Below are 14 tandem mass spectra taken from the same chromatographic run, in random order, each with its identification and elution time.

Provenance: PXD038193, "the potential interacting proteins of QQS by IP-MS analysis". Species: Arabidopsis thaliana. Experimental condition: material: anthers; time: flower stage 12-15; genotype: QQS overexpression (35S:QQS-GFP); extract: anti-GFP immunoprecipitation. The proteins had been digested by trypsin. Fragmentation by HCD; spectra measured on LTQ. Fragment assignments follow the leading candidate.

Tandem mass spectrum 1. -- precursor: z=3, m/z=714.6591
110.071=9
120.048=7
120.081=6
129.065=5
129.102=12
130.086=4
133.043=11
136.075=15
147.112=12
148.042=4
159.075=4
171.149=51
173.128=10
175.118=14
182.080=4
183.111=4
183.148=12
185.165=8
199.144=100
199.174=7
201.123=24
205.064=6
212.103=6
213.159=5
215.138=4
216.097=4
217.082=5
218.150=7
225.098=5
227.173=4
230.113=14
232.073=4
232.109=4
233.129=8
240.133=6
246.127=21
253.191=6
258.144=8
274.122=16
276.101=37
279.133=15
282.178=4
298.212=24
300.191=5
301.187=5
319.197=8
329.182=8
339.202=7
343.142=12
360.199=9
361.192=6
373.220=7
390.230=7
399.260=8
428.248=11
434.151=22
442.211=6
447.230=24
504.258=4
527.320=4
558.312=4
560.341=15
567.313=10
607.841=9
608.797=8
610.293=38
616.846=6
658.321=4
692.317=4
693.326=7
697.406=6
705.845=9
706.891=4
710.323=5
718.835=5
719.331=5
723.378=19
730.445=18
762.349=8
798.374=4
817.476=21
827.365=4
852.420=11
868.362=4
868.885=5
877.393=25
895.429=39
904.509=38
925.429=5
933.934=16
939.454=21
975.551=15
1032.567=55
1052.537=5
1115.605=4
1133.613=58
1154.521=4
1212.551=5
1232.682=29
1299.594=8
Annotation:
ion	m/z
y1	175.118
y3	360.199
y4	447.230
y5	610.293
y6	723.378
y7	852.420
y8	939.454
y9	1052.537
y11	1299.594
y12²⁺	718.835
y13²⁺	762.349
y15²⁺	877.393
y16²⁺	933.934
b2	129.065
b3	276.101
y12-NH3²⁺	710.323
y15-NH3²⁺	868.885
y16-NH3²⁺	925.429
b3-CH4SO	212.103
prec-CH4SO³⁺	693.326
imm. H	110.071
imm. C(cam)	133.043
imm. Y	136.075
y12²⁺ iso1	719.331
Peptide: AGM(ox)ITESHSC(cam)LSELYSGQR
Chance of being right: 99%
Also possible: n/a
Probably co-isolated: C(cam)LC(cam)VPPGYYGNK (2+), giving y1 147.112, b2 274.122, b3 434.151, y7 798.374, y8 895.429, y10 1154.521
Recorded at 29.4 min

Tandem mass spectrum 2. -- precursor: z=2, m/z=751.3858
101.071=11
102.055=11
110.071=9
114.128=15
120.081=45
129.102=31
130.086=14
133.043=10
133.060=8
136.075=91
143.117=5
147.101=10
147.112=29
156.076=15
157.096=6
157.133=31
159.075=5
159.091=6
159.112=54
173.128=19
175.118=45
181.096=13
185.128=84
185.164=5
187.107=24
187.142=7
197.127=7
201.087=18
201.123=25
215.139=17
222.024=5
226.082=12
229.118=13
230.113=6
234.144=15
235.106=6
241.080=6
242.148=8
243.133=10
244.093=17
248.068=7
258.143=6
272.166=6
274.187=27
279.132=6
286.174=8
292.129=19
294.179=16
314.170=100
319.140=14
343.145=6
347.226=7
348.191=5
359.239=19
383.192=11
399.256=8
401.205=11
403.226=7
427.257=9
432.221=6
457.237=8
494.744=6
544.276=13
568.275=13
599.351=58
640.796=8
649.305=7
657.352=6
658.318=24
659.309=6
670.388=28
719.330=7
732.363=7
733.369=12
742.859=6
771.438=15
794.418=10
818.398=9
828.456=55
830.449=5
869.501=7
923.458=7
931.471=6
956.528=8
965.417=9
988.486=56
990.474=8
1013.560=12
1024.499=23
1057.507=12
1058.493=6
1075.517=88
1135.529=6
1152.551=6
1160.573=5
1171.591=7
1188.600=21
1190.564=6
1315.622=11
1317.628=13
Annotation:
ion	m/z
y1	175.118
y2	274.187
y3	403.226
y5	599.351
y6	670.388
y7	771.438
y8	828.456
y9	988.486
y9²⁺	494.744
y10	1075.517
y11	1188.600
b2	185.128
b3	314.170
b4	427.257
y10-H2O	1057.507
y10-NH3	1058.493
a2	157.133
a3	286.174
a4	399.256
internal-GT	159.075
internal-LS-CO	173.128
internal-PV	197.127
internal-AE	201.087
internal-LS	201.123
internal-EL-CO	215.139
internal-VE	229.118
internal-GTA	230.113
internal-EL	243.133
internal-SC(cam)	248.068
internal-AELS	401.205
imm. E	102.055
imm. C(cam)	133.043
Peptide: IAELSC(cam)GTAPVEVR
Chance of being right: 99%
Also possible: n/a
Recorded at 27.9 min

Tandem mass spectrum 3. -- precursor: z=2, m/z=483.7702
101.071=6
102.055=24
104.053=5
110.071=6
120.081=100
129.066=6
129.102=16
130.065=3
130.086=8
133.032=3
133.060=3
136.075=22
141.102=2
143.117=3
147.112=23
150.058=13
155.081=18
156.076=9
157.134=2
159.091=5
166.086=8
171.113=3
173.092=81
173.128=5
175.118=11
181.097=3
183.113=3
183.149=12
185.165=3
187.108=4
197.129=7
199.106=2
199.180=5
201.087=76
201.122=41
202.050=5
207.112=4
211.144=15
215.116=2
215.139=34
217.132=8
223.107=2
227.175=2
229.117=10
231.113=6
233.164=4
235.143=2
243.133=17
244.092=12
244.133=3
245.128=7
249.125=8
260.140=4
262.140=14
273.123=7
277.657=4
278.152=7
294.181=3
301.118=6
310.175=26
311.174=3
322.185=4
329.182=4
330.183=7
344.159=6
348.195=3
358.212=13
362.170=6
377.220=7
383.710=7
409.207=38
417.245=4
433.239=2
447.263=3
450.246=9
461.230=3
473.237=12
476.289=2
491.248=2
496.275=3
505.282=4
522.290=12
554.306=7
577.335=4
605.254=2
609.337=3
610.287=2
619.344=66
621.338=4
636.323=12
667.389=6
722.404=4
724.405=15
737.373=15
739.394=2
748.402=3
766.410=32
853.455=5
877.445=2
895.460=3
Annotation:
ion	m/z
y1	147.112
y2	278.152
y3	377.220
y4	476.289
y5	577.335
y6	724.405
b2	243.133
b4	491.248
y1-H2O	129.102
y1-NH3	130.086
y2-H2O	260.140
b4-H2O	473.237
a2	215.139
internal-VVM	330.183
imm. E	102.055
imm. M	104.053
imm. F	120.081
Peptide: LEFTVVMK
Chance of being right: 85%
Also possible: IEFTVVMK 10%
Probably co-isolated: AEFPIFDK (2+), giving b2 201.087, y2 262.140, y3 409.207, y4 522.290, y5 619.344, y6 766.410
Recorded at 39.1 min

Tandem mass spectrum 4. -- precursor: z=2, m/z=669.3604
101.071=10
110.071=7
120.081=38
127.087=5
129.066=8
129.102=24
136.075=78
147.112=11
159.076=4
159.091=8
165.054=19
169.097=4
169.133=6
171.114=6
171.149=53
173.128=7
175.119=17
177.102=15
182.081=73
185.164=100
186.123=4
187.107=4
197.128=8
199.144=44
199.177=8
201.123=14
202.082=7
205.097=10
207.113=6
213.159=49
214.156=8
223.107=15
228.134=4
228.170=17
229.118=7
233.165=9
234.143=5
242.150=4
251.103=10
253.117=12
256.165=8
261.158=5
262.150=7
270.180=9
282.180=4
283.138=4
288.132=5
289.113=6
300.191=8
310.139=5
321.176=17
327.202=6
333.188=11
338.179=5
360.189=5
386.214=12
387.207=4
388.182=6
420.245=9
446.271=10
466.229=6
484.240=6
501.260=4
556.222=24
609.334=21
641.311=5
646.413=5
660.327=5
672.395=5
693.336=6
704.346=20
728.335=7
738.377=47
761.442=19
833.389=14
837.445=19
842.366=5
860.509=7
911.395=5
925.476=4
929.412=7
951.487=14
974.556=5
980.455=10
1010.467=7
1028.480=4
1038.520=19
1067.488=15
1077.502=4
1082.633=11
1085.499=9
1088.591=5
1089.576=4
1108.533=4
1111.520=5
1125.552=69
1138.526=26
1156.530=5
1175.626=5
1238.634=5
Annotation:
ion	m/z
y1	175.119
y2	262.150
y3	333.188
y4	446.271
y5	609.334
y6	738.377
y7	837.445
y8	951.487
y9	1038.520
y10	1125.552
y11	1238.634
b2	213.159
b3	300.191
y10-NH3	1108.533
b3-H2O	282.180
b5-NH3	484.240
a2	185.164
internal-SSN	289.113
internal-SSNV	388.182
imm. Y	136.075
Peptide: VLSSNVEYLASR
Chance of being right: 99%
Also possible: n/a
Probably co-isolated: VVASFEGNFPNR (2+), giving b2 199.144, b3 270.180, y3 386.214, y6 704.346, y7 833.389, y8 980.455, y9 1067.488, y10 1138.526
Recorded at 29.9 min

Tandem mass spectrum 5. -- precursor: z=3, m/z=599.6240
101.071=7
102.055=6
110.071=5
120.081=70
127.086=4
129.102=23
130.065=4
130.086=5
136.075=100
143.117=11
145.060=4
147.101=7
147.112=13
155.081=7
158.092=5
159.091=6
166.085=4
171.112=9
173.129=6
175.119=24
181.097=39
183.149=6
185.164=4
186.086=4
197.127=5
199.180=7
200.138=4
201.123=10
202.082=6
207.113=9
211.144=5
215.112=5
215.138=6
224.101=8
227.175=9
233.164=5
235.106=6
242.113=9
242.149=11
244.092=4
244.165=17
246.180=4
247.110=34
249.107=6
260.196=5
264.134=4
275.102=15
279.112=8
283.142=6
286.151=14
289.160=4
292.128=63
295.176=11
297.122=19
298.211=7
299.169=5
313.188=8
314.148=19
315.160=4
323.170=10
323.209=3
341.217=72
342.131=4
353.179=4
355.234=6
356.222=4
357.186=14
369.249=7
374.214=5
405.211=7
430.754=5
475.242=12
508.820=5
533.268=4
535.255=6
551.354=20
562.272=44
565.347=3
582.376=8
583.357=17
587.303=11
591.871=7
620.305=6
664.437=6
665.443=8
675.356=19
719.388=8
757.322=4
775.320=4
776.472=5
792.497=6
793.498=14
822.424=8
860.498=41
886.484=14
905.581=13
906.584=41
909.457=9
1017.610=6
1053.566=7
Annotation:
ion	m/z
y1	175.119
y2	289.160
y3	475.242
y4	562.272
y5	675.356
y6	822.424
y7	909.457
b2	145.060
b3	202.082
b9	775.320
y1-NH3	158.092
imm. Q	101.071
imm. E	102.055
imm. F	120.081
imm. W	159.091
Peptide: GSGSATQGEISFISWNR
Chance of being right: 99%
Also possible: n/a
Probably co-isolated: YQIQIPLPPK (2+), giving y1 147.112, y2 244.165, b2 292.128, y3 341.217, b3 405.211, b4 533.268, y5 551.354, y6 664.437, y7 792.497, y8 905.581
Recorded at 45.4 min

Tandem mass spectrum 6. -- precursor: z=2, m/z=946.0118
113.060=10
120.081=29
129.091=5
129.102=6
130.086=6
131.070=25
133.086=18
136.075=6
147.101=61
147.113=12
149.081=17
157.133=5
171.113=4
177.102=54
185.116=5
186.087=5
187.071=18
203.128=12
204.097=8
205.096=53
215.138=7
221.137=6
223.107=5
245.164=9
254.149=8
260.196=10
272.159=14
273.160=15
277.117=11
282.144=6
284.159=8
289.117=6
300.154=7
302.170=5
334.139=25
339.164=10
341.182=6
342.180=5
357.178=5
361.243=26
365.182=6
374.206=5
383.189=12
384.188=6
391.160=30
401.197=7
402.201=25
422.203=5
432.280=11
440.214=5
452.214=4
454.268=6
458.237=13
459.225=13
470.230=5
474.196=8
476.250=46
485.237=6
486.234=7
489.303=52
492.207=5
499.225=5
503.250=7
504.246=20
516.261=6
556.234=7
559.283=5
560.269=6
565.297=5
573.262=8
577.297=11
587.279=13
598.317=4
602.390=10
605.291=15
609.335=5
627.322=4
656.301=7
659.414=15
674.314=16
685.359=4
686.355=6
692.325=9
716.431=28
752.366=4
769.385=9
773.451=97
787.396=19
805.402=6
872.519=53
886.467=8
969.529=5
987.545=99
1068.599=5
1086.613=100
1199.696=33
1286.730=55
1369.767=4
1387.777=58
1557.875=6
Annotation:
ion	m/z
y1	147.113
y2	260.196
y3	361.243
y4	432.280
y5	489.303
y6	602.390
y8	716.431
y9	773.451
y10	872.519
y11	987.545
y12	1086.613
y13	1199.696
y14	1286.730
y15	1387.777
y17	1557.875
b2	205.096
b3	334.139
b4	391.160
b5	504.246
b6	605.291
b7	692.325
b8	805.402
y1-H2O	129.102
y1-NH3	130.086
y11-H2O	969.529
y12-H2O	1068.599
y15-H2O	1369.767
b5-H2O	486.234
b6-H2O	587.279
b7-H2O	674.314
b8-H2O	787.396
b9-H2O	886.467
a2	177.102
a5	476.250
a6	577.297
internal-GL	171.113
internal-EG	187.071
internal-LT	215.138
internal-GLT-H2O	254.149
internal-GLT	272.159
internal-FE	277.117
internal-EGL-H2O	282.144
internal-LTS-H2O	284.159
internal-EGL	300.154
internal-LTS	302.170
imm. F	120.081
Peptide: GFEGLTSLVDVGGGIGATLK
Chance of being right: 99%
Also possible: n/a
Recorded at 53.5 min

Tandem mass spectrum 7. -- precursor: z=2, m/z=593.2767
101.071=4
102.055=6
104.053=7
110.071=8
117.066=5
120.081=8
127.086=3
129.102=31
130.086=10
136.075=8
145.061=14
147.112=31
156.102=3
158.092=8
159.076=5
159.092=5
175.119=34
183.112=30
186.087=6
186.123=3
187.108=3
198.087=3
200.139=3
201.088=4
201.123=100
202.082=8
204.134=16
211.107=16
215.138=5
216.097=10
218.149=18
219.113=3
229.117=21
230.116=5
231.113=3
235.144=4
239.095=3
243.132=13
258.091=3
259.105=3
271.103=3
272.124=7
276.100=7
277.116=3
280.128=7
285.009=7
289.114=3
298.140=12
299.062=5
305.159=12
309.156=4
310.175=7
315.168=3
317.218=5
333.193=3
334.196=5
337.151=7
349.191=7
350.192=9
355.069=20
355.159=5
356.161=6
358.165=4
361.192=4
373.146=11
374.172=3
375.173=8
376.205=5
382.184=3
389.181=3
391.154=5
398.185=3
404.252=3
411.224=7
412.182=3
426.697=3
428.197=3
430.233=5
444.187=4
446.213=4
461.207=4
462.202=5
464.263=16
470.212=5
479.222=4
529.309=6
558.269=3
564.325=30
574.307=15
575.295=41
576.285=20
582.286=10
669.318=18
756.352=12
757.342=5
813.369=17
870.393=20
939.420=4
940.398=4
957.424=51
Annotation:
ion	m/z
y1	147.112
y2	310.175
y3	411.224
y5	582.286
y6	669.318
y7	756.352
y8	813.369
y9	870.393
y10	957.424
b2	229.117
y1-H2O	129.102
y1-NH3	130.086
y8-H2O²⁺	398.185
y9-H2O²⁺	426.697
y10-H2O	939.420
y10-NH3	940.398
y10-H2O²⁺	470.212
b2-H2O	211.107
b3-H2O	298.140
b4-H2O	355.159
b5-H2O	412.182
a1	102.055
a2	201.123
internal-SGG	202.082
internal-SGN	259.105
internal-SGGS	289.114
imm. Y	136.075
Peptide: EVSGGSSGNTYK
Chance of being right: 90%
Also possible: n/a
Recorded at 7.3 min

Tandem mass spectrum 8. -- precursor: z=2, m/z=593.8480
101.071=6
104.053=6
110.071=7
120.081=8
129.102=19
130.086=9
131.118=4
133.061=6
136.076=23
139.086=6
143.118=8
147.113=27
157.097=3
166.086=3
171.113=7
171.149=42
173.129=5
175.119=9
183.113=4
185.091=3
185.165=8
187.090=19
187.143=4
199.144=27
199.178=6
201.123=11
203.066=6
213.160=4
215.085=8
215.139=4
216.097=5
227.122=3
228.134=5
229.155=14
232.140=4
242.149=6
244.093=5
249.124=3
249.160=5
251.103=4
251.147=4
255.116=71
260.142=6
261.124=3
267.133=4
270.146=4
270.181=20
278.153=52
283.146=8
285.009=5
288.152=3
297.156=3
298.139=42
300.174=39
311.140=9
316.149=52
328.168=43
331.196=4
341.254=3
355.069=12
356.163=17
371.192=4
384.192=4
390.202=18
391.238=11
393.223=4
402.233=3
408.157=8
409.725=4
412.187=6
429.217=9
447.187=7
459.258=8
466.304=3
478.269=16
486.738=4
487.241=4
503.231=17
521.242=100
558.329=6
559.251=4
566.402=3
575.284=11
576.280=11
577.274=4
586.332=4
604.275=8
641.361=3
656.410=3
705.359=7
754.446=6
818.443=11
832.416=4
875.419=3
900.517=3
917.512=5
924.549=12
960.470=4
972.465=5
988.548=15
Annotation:
ion	m/z
y1	147.113
y4	402.233
y5	459.258
y6	558.329
y7	705.359
y8	818.443
y8²⁺	409.725
y9	917.512
y10	988.548
b2	199.144
b3	270.181
y1-H2O	129.102
y1-NH3	130.086
y7-CH4SO	641.361
y8-CH4SO	754.446
y10-CH4SO	924.549
a2	171.149
imm. M	104.053
Peptide: VVAVIM(ox)VGGPTK
Chance of being right: 99%
Also possible: n/a
Recorded at 27.4 min

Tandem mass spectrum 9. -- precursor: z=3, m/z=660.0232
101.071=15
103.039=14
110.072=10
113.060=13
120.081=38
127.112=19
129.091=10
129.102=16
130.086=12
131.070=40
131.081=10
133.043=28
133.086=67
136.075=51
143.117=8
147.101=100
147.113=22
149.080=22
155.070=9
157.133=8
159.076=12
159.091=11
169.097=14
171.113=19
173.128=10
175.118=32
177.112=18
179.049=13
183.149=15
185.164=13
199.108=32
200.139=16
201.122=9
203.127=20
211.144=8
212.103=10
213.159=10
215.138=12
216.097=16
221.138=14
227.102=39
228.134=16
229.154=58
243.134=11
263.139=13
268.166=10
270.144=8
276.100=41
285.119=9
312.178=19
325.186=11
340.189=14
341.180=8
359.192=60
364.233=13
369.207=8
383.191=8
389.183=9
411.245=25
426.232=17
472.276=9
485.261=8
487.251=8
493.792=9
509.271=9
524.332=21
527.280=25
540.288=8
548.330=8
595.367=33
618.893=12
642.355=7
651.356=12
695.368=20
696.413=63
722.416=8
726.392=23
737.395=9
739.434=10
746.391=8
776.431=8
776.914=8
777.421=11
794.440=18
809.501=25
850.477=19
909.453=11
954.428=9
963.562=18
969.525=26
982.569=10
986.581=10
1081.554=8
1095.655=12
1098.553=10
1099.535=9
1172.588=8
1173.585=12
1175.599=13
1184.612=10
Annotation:
ion	m/z
y1	175.118
y2	312.178
y3	411.245
y4	524.332
y5	595.367
y6	696.413
y7	809.501
y8	969.525
y8²⁺	485.261
y10	1184.612
y11²⁺	642.355
y13²⁺	726.392
y14²⁺	776.914
b2	199.108
b4	426.232
b5	527.280
b7	695.368
b8	794.440
y9-H2O²⁺	540.288
b5-H2O	509.271
b8-H2O	776.431
b8-NH3	777.421
a2	171.113
internal-PAV	268.166
internal-TPA	270.144
internal-PNL	325.186
imm. Q	101.071
imm. H	110.072
imm. C(cam)	133.043
Peptide: TPNLTPAVSQC(cam)LTAIVHR
Chance of being right: 99%
Also possible: n/a
Recorded at 50.9 min

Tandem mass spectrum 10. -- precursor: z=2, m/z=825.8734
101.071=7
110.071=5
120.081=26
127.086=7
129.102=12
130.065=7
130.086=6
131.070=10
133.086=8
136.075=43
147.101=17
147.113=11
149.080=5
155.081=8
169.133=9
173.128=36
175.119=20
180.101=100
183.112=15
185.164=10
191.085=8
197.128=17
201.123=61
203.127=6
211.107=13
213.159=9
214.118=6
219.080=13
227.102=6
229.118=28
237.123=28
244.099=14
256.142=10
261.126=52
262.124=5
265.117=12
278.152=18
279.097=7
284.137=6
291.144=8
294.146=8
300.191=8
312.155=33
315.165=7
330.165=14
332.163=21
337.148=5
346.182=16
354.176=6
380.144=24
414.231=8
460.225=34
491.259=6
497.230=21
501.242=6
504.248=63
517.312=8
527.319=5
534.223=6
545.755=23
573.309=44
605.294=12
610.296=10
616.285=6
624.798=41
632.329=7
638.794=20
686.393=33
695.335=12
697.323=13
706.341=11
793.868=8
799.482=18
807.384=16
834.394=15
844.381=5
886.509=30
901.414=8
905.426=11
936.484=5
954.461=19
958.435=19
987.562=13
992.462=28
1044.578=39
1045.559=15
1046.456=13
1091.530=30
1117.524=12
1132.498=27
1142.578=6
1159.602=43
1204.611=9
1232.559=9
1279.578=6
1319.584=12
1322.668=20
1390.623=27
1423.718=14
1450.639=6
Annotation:
ion	m/z
y1	147.113
y2	278.152
y4	504.248
y5	605.294
y6	706.341
y7	807.384
y8	954.461
y9	1117.524
y10	1232.559
y11	1319.584
y12	1390.623
b2	261.126
b3	332.163
b5	534.223
b9	1046.456
y1-H2O	129.102
y1-NH3	130.086
b2-CH4SO	197.128
prec-CH4SO²⁺	793.868
imm. F	120.081
imm. Y	136.075
Peptide: IM(ox)ASDYFTTTPEMK
Chance of being right: 99%
Also possible: n/a
Recorded at 36.0 min

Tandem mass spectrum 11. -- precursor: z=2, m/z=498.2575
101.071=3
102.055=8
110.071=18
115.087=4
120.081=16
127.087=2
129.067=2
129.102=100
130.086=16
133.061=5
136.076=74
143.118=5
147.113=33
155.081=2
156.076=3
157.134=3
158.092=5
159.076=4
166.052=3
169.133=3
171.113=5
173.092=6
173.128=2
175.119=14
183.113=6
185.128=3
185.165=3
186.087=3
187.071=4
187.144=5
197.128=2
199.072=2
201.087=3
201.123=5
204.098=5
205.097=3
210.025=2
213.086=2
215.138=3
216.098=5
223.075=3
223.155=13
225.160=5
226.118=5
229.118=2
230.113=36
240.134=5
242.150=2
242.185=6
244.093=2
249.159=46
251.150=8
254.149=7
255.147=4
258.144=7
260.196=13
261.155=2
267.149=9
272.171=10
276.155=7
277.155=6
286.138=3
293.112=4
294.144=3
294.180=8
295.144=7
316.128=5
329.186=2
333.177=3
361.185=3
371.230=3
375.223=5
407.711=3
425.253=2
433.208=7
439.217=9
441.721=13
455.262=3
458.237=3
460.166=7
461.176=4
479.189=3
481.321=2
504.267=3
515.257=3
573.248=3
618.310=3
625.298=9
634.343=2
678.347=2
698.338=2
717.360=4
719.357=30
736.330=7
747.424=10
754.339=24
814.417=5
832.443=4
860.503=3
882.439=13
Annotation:
ion	m/z
y1	147.113
y2	260.196
y3	375.223
y4	504.267
y5	618.310
y6	719.357
y7	832.443
b2	277.155
y1-H2O	129.102
y1-NH3	130.086
y2-H2O	242.185
a2	249.159
internal-TNED	460.166
imm. E	102.055
imm. Y	136.076
Peptide: YITNEDLK
Chance of being right: 99%
Also possible: n/a
Recorded at 14.8 min

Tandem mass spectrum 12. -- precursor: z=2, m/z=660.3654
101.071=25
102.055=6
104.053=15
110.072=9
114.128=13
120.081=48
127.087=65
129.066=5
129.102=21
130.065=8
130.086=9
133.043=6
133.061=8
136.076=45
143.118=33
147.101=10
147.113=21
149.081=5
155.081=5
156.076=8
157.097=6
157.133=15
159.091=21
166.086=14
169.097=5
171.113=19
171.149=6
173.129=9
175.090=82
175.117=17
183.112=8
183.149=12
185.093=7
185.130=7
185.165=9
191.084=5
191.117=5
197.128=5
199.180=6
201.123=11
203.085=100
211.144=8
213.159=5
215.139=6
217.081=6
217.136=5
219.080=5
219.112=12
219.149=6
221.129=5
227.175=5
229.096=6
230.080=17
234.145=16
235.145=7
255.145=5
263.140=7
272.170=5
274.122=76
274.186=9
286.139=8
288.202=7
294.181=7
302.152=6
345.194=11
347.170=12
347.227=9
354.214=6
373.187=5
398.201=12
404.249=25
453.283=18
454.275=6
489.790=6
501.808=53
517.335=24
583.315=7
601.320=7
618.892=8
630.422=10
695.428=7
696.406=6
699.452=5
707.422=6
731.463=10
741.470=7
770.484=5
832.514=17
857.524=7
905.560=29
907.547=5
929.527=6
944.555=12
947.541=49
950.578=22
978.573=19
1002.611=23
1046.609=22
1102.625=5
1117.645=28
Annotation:
ion	m/z
y1	147.113
y2	234.145
y3	347.227
y4	404.249
y5	517.335
y6	630.422
y7	731.463
y8	832.514
y9	947.541
y10	1046.609
y11	1117.645
b2	203.085
b3	274.122
b4	373.187
y1-H2O	129.102
y1-NH3	130.086
y9-H2O	929.527
a2	175.090
a4	345.194
internal-AVD	286.139
internal-MAV	302.152
imm. M	104.053
Peptide: AMAVDTTILGLSK
Chance of being right: 99%
Also possible: n/a
Recorded at 44.7 min

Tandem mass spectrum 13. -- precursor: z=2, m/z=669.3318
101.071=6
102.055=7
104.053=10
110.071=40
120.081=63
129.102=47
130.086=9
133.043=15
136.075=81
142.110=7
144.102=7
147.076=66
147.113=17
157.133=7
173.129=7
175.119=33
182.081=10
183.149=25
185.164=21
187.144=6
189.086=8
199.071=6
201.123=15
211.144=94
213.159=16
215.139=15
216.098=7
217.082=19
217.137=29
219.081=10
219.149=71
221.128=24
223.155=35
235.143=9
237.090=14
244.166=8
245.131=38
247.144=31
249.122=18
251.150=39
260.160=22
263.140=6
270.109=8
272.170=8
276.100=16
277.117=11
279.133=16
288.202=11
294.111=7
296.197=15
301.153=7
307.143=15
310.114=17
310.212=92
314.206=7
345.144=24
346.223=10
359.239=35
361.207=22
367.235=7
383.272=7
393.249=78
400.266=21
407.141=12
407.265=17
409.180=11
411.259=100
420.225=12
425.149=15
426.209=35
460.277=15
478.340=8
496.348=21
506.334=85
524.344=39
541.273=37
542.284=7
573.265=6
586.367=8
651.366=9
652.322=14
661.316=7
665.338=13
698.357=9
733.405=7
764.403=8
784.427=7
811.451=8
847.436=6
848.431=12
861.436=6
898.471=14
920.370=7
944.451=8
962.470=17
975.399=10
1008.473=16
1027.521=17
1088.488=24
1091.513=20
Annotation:
ion	m/z
y1	175.119
y2	288.202
y3	359.239
y5	586.367
y6	733.405
y7	848.431
y8	962.470
y9	1091.513
b2	247.144
y7-CH4SO	784.427
y8-CH4SO	898.471
y8-H2O	944.451
y9-CH4SO	1027.521
a2	219.149
imm. E	102.055
imm. M	104.053
imm. F	120.081
Peptide: VFENDM(ox)NIALR
Chance of being right: 99%
Also possible: n/a
Recorded at 26.5 min

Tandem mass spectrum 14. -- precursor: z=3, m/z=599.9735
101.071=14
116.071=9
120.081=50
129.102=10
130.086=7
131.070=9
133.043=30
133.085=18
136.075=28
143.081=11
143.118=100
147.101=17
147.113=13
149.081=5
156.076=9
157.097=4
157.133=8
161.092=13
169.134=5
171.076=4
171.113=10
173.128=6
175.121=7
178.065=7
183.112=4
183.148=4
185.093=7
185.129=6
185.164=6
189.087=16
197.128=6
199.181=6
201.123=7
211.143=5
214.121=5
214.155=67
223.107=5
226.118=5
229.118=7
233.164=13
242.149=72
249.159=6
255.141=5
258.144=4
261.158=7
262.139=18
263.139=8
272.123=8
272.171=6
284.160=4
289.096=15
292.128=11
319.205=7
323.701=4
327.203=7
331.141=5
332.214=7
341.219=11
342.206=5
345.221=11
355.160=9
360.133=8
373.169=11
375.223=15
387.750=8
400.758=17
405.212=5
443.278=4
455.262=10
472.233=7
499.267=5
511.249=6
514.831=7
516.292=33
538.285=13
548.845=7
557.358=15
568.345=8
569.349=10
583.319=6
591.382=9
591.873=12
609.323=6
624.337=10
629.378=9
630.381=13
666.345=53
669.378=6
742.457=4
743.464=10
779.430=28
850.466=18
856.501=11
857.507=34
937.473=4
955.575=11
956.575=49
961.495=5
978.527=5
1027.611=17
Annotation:
ion	m/z
y1	147.113
y2	262.139
y3	375.223
y4	538.285
y5	609.323
y6	666.345
y7	779.430
y8	850.466
y9	978.527
b2	189.087
y1-H2O	129.102
y1-NH3	130.086
y9-NH3	961.495
b2-H2O	171.076
b3-H2O	272.123
b4-H2O	373.169
a2	161.092
internal-ALG	242.149
internal-TVG	258.144
internal-GAY	292.128
internal-GLC(cam)	331.141
internal-C(cam)QA	360.133
internal-LGAY	405.212
imm. Q	101.071
imm. C(cam)	133.043
imm. Y	136.075
Peptide: STTTVGLC(cam)QALGAYLDK
Chance of being right: 99%
Also possible: n/a
Recorded at 51.3 min